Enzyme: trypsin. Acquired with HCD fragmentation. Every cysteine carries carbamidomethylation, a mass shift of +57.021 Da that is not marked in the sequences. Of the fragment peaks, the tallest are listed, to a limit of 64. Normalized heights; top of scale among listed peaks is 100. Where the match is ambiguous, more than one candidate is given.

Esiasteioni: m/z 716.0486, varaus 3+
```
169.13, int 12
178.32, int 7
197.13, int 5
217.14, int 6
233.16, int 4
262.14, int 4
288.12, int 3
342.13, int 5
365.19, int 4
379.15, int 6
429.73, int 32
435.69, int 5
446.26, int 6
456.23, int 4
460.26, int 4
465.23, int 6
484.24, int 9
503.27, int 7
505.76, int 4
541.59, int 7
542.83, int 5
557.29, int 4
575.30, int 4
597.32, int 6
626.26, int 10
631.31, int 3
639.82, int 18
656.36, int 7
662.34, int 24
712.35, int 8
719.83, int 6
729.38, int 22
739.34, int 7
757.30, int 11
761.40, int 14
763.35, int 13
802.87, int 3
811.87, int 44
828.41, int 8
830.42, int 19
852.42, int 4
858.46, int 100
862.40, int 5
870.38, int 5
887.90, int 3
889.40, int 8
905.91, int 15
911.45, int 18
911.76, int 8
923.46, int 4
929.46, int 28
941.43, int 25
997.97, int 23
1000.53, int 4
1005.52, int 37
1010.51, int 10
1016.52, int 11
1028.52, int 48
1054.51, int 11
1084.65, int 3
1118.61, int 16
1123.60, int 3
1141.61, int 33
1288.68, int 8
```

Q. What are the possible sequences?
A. KLADEVGDTVLFPVSEAIDK
How sure: 99%
Alternatives: none close

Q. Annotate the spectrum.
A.
m/z 262.14: y2 +DK
m/z 446.26: y4 +AI
m/z 575.30: y5 +E
m/z 662.34: y6 +S
m/z 761.40: y7 +V
m/z 858.46: y8 +P
m/z 429.73: y8++
m/z 1005.52: y9 +F
m/z 503.27: y9++
m/z 1118.61: y10 +L
m/z 557.29: b5
m/z 656.36: b6 +V
m/z 828.41: b8 +GD
m/z 929.46: b9 +T
m/z 465.23: b9++
m/z 1028.52: b10 +V
m/z 1141.61: b11 +L
m/z 1288.68: b12 +F
m/z 911.45: b9-H2O
m/z 456.23: b9-H2O++
m/z 1010.51: b10-H2O
m/z 505.76: b10-H2O++
m/z 1123.60: b11-H2O
m/z 1000.53: a10
m/z 169.13: internal-PV-CO
m/z 197.13: internal-PV
m/z 288.12: internal-SEA
m/z 484.24: internal-PVSEA
m/z 597.32: internal-PVSEAI

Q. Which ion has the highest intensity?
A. mz=858.46; ion=y8; description=the last 8 residues (PVSEAIDK), charge 1+

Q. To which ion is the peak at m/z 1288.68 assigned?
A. At m/z 1288.68 the ion is b12, which denotes the first 12 residues (KLADEVGDTVLF), charge 1+.

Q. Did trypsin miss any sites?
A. The count is 1, after K1.